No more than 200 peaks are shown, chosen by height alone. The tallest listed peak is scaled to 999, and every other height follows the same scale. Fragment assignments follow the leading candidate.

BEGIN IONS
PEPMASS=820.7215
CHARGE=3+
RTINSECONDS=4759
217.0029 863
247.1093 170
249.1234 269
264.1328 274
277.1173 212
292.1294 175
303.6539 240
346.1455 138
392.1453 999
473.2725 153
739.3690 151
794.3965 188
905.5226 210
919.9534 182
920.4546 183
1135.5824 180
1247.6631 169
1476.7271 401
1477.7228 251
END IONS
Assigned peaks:
m/z 473.27: y5
m/z 905.52: y8
m/z 1247.66: y11
m/z 1476.73: y14
m/z 919.95: y17++
m/z 277.12: b2
m/z 392.15: b3
m/z 794.40: y15-NH3++
m/z 249.12: a2
m/z 264.13: int(YQ-CO)
m/z 292.13: int(YQ)
m/z 346.15: int(DMV)
m/z 920.45: y17++ 13C
m/z 1477.72: y14 13C
Suggested sequence: FEDMVAYQGGDLNDLYRPSAAK
Probability: 0.90
Precursor mass error: -0.0 ppm | Share of listed intensity explained: 70% | Cleavages seen: 7 of 21 | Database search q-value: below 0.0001 | Protein: Pyrimidine-nucleoside phosphorylase (IGS65_002650, A0AAX1K3S3) | Location: 305-326 | Taxon: Streptococcus mutans | Observed mass: 2459.143 Da | Residues the ladder does not order: F1-E2, M4-V5, A6-Q8, G9-D11, L12-D14, L15-R17, P18-K22

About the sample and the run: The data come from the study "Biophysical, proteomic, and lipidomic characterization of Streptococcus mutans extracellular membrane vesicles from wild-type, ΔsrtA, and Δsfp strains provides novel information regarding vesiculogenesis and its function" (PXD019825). Material from Streptococcus mutans serotype C was analysed. Bligh and Dyer protein extraction, trypsin/Lys-C digestion, nanoLC on C18 with a 260 min gradient, Q Exactive HF Orbitrap, label-free, data-dependent acquisition. Protease used: trypsin. Spectra were acquired on Q Exactive HF.